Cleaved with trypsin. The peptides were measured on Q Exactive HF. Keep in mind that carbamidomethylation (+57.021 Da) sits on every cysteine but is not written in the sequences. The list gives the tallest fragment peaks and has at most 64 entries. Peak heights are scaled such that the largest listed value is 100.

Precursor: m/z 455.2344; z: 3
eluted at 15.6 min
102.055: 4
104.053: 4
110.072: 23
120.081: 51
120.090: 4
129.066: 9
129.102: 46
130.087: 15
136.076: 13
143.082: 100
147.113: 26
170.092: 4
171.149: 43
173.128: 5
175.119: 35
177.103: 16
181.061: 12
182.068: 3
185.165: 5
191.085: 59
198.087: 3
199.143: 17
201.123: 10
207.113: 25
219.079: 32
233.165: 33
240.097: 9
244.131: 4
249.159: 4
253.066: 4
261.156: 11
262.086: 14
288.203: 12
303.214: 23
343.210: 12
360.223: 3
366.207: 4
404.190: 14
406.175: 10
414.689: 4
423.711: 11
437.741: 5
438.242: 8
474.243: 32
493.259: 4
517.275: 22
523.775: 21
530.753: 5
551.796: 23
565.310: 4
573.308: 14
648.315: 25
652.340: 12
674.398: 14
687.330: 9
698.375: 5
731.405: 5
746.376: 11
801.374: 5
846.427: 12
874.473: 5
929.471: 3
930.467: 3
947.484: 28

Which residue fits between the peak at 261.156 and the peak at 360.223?
The gap comes to 99.067. The residue that fits is valine (V), residue mass 99.068.

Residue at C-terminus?
Lysine (K)

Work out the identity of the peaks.
147.11 y(1) +K; 261.16 y(2) +N; 360.22 y(3) +V; 731.41 y(6) +NKE; 366.21 y(6) 2+; 846.43 y(7) +D; 947.48 y(8) +T; 474.24 y(8) 2+; 523.78 y(9) 2+ +V; 573.31 y(10) 2+ +V; 219.08 b(2) +SM; 129.10 y(1)-H2O; 130.09 y(1)-NH3; 244.13 y(2)-NH3; 929.47 y(8)-H2O; 930.47 y(8)-NH3; 191.09 a(2); 102.06 E immonium; 104.05 M immonium

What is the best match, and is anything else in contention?
SMVVTDNKEVNK
Probability: 99%

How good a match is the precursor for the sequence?
0.0 ppm, based on a calculated m/z of 455.2344.

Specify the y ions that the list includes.
y1, y2, y3, y6, y7, y8, y9 and y10.